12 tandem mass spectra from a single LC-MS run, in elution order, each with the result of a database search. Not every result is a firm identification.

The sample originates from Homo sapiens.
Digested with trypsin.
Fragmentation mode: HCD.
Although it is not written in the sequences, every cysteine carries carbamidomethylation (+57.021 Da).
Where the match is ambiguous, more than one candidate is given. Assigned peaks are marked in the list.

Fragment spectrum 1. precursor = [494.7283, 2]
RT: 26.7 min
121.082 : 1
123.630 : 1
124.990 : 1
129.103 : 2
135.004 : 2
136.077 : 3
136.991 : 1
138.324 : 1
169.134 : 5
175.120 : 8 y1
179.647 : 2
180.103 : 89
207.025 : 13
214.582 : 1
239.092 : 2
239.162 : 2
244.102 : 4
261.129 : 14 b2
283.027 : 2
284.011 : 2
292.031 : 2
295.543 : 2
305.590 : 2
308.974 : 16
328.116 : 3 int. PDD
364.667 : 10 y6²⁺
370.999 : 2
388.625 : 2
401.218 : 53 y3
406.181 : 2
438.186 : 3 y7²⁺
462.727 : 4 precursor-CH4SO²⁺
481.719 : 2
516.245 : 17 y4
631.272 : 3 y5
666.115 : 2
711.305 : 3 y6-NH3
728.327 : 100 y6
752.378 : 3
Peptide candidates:
  IM[Oxidation]PDDPER [99%]
Elemental formula: C40H65N11O16S
Matched intensity: 56%
Bond coverage: 6 of 7
Protein's organism: Homo sapiens

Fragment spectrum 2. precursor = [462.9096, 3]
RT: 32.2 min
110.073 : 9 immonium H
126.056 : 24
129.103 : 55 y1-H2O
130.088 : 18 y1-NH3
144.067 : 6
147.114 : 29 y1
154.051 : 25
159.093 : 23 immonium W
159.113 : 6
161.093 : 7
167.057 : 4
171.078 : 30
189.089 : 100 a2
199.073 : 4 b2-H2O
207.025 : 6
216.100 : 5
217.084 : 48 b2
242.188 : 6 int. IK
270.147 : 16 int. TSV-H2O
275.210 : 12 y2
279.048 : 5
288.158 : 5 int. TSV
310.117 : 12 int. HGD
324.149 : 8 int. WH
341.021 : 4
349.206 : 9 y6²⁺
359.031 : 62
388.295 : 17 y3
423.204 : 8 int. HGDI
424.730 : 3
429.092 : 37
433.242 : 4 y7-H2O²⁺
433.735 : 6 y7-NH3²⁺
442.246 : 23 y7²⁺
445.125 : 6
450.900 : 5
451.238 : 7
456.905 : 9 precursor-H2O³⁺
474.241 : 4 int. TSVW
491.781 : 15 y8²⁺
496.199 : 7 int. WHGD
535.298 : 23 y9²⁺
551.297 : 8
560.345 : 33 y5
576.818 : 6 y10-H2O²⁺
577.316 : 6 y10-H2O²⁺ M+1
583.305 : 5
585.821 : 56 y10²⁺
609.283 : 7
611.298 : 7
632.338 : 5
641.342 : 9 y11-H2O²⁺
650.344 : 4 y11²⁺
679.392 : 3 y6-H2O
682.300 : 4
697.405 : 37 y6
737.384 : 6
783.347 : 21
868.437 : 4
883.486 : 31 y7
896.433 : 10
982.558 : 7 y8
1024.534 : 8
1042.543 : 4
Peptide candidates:
  SQ[Deamidated]TSVWHGDIKK [99%]
Elemental formula: C61H95N17O20
Matched intensity: 67%
Bond coverage: 10 of 11
Protein's organism: Homo sapiens

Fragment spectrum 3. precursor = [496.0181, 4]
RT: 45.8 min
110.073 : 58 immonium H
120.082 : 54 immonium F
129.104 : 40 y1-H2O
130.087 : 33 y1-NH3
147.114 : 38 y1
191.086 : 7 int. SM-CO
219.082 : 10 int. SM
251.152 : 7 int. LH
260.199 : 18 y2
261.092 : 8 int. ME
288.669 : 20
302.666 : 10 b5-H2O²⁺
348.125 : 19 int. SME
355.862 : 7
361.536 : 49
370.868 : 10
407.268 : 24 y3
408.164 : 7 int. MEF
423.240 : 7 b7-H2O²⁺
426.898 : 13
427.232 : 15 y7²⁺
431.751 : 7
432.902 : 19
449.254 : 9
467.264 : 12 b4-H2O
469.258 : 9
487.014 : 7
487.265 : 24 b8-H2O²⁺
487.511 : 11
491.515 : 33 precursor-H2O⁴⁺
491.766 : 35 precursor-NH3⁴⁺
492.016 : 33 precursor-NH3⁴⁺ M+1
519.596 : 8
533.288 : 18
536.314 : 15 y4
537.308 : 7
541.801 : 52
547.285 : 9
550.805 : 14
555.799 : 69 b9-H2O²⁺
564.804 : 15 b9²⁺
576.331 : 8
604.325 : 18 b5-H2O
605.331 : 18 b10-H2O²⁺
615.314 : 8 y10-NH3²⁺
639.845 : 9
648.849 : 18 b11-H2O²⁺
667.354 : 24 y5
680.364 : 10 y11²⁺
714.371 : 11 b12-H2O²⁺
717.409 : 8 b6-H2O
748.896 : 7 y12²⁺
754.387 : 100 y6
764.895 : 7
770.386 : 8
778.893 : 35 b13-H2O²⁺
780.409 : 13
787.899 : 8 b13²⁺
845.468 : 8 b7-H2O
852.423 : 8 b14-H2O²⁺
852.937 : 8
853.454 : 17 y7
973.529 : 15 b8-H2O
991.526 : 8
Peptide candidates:
  ENKLHLQQHVSMEFLK [99%]
Elemental formula: C88H141N25O25S
Matched intensity: 73%
Bond coverage: 9 of 15
Protein's organism: Homo sapiens

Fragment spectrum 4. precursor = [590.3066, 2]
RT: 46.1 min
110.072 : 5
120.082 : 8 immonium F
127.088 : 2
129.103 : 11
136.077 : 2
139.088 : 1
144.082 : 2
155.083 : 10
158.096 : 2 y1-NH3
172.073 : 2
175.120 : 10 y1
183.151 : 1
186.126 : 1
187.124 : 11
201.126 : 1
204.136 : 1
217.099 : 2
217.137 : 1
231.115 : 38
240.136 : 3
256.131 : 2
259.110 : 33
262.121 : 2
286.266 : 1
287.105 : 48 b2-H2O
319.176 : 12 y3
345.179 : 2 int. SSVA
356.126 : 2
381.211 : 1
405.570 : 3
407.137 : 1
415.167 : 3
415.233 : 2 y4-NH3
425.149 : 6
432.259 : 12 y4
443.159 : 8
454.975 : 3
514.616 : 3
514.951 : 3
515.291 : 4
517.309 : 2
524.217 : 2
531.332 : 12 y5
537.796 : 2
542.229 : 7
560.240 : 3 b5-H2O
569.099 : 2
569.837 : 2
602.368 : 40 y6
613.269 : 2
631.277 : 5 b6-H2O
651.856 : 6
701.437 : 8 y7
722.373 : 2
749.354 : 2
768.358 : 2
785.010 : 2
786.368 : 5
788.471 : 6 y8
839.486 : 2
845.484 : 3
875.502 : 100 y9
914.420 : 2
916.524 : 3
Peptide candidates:
  [Acetyl]-FDSSVAVLGSR [99%]
Elemental formula: C51H82N14O18
Matched intensity: 55%
Bond coverage: 8 of 10
Protein's organism: Homo sapiens

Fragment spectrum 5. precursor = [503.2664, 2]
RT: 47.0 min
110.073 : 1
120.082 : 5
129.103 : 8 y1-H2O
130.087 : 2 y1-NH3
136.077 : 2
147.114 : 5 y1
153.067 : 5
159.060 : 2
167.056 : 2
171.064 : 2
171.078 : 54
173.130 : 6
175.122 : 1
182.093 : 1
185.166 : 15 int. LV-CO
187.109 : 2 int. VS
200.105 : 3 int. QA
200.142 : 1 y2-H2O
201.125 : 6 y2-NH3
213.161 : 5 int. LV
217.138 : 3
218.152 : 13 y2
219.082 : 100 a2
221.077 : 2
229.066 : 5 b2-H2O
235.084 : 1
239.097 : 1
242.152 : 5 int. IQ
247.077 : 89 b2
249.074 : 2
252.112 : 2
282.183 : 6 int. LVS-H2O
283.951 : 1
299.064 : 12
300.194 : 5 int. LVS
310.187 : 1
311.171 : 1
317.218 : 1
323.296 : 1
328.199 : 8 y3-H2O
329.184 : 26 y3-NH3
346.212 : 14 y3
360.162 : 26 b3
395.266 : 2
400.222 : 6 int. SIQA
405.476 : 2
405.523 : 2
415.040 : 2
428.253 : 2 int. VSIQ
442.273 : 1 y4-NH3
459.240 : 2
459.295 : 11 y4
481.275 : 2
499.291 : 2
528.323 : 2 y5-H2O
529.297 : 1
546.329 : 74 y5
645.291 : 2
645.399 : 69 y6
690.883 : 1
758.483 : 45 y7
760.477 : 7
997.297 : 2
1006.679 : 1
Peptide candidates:
  DMLVSIQAK picked at isotope +1 [90%]
Elemental formula: C43H77N11O14S
Matched intensity: 80%
Bond coverage: 7 of 8
Protein's organism: Homo sapiens

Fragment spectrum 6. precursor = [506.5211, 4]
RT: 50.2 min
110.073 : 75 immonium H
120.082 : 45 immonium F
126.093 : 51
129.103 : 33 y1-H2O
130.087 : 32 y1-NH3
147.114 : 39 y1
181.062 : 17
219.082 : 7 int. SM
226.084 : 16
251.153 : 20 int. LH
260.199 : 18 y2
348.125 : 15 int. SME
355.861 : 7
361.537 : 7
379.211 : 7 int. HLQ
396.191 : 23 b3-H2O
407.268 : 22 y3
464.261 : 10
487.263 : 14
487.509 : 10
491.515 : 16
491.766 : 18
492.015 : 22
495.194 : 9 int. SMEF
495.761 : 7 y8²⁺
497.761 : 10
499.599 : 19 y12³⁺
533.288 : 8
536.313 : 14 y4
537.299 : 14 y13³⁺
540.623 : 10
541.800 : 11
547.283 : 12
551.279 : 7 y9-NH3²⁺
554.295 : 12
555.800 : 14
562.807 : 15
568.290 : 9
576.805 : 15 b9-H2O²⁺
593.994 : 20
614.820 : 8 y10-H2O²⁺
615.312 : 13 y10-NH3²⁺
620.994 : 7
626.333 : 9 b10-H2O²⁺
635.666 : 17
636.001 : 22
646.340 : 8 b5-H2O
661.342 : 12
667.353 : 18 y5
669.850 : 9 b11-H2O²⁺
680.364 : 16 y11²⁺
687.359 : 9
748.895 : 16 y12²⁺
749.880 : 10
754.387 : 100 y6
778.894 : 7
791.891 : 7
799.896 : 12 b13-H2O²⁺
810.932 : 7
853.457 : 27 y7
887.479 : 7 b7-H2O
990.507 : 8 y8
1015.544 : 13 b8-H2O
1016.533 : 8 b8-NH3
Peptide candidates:
  [Acetyl]-ENKLHLQQHVSMEFLK [95%]
Elemental formula: C90H143N25O26S
Matched intensity: 63%
Bond coverage: 11 of 15
Protein's organism: Homo sapiens

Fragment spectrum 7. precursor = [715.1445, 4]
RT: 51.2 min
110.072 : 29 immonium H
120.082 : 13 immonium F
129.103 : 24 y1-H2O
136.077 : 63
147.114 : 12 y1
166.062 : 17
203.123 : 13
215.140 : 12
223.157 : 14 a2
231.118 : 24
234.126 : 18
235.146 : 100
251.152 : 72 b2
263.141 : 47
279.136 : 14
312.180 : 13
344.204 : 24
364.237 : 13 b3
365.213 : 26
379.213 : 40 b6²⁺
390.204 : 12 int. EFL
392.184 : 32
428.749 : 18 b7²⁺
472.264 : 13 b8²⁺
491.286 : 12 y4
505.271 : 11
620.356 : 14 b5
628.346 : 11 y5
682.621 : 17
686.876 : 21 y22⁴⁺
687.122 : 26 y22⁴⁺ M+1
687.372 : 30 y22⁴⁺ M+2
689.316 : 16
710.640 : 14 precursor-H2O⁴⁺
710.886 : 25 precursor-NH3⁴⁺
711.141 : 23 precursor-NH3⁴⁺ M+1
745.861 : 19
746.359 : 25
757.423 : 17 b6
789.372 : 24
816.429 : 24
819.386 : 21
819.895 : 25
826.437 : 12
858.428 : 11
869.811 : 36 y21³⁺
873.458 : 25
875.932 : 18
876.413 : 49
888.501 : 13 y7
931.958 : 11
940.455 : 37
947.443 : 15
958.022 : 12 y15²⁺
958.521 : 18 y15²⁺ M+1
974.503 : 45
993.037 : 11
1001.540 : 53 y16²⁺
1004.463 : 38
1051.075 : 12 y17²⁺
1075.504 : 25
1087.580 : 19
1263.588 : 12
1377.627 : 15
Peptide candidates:
  LHLQQHVSMEFLKLHQFLHSKEK [90%]
Elemental formula: C131H205N37O33S
Matched intensity: 39%
Bond coverage: 11 of 22
Protein's organism: Homo sapiens

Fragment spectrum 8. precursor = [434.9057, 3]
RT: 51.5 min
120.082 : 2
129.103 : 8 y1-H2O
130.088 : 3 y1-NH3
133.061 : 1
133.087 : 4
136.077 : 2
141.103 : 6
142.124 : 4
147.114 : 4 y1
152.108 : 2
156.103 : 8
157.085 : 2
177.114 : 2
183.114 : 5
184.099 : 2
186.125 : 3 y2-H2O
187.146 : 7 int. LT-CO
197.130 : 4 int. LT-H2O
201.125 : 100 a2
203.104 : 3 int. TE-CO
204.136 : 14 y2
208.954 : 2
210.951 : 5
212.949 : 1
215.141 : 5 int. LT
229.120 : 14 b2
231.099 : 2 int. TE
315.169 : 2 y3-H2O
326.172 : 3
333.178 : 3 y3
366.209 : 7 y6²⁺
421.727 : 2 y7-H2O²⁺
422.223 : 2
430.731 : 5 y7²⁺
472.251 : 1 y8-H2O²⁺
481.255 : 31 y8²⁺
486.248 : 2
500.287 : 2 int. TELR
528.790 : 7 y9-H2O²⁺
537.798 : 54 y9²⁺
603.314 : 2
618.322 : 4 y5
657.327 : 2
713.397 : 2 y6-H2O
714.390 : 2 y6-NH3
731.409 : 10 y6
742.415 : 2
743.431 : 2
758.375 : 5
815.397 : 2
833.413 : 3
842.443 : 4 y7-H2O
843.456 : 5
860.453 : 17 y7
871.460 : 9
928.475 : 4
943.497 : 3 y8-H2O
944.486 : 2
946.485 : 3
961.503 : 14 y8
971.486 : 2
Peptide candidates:
  DILTELREEGK [99%]
Elemental formula: C55H95N15O21
Matched intensity: 78%
Bond coverage: 8 of 10
Protein's organism: Homo sapiens

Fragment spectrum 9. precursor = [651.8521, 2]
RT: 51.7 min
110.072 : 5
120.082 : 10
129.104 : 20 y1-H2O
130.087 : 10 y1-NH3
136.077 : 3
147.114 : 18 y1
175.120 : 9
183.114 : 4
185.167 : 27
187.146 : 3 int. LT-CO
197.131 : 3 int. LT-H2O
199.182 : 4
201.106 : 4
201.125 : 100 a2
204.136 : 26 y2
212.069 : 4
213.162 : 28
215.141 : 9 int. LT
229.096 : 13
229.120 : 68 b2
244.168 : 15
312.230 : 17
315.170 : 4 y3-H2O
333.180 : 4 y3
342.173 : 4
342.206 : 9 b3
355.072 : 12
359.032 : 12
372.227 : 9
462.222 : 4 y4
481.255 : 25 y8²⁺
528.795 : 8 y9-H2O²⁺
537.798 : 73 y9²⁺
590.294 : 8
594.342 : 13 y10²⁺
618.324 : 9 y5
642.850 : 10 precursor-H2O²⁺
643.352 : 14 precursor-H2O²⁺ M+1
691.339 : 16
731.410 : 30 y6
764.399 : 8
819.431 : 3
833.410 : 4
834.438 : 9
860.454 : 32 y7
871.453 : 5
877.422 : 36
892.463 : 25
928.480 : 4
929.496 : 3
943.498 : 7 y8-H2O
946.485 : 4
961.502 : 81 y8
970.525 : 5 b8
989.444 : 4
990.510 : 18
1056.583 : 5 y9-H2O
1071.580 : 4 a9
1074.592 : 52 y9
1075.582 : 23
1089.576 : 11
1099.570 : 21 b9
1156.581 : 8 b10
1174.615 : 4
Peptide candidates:
  DILTELREEGK [99%]
Elemental formula: C55H95N15O21
Matched intensity: 65%
Bond coverage: 10 of 10
Protein's organism: Homo sapiens

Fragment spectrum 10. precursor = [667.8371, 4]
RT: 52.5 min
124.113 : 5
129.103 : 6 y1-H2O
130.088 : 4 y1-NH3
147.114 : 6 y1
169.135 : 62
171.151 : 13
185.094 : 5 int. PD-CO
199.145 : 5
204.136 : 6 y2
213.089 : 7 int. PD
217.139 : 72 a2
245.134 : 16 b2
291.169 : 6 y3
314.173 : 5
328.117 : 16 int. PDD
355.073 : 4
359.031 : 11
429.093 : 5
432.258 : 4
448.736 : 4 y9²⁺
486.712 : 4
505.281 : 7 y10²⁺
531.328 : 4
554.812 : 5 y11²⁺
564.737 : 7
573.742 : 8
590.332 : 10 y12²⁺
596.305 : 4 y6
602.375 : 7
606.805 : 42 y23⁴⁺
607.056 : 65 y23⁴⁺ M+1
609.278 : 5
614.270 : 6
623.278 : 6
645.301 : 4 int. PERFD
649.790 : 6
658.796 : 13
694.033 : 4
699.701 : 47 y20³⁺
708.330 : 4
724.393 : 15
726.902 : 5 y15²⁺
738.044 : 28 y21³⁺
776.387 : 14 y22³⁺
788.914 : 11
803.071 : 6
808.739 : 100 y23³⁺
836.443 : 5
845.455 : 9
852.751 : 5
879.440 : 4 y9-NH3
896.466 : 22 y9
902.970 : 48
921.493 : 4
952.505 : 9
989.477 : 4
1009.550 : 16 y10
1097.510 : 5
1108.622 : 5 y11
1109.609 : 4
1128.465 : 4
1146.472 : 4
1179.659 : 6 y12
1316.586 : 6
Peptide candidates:
  IMPDDPERFDSSVAVLGSRGFTSGK [99%]
Elemental formula: C115H182N32O39S
Matched intensity: 62%
Bond coverage: 13 of 24
Protein's organism: Homo sapiens

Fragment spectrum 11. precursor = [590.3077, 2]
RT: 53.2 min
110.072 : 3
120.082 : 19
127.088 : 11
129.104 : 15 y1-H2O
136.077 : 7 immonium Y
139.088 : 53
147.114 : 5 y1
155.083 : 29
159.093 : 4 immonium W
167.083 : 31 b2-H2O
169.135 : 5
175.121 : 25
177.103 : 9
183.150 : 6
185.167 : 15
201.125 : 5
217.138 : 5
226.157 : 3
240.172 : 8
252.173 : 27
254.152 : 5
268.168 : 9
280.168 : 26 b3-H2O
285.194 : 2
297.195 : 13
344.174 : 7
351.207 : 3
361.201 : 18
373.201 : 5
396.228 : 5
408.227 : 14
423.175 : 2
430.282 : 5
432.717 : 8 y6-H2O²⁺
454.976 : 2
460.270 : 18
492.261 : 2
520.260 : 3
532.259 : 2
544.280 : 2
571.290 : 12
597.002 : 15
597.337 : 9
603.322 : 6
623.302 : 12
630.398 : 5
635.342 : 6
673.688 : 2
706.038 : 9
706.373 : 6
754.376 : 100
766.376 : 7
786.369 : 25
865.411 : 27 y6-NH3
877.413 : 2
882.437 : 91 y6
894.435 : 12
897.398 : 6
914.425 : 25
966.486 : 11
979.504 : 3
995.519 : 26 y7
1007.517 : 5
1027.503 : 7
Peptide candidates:
  SPLKYWEQ[Deamidated]K [70%]

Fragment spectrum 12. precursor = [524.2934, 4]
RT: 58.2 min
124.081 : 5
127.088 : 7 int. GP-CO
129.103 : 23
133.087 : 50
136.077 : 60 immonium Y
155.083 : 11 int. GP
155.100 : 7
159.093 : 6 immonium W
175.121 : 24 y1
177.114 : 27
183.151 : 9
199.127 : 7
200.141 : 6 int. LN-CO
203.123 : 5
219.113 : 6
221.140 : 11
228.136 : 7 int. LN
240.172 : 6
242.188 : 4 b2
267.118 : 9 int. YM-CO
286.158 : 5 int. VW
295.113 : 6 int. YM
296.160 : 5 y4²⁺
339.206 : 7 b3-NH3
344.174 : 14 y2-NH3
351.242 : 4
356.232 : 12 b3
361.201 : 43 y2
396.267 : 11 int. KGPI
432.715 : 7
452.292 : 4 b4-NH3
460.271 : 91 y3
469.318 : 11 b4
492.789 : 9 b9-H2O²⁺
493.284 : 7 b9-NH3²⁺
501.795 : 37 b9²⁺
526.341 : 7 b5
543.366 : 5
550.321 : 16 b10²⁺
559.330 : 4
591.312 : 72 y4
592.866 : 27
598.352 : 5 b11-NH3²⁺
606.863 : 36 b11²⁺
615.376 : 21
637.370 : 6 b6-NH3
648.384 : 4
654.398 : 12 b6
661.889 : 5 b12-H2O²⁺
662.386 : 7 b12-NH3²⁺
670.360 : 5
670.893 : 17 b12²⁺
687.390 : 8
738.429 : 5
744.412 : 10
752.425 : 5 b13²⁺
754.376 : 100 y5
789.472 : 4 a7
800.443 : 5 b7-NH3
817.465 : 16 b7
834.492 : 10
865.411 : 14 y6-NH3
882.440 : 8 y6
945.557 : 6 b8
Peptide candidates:
  KLNLGQYKGPIQYMVWR [99%]
Elemental formula: C98H152N26O23S
Matched intensity: 73%
Bond coverage: 15 of 16
Protein's organism: Homo sapiens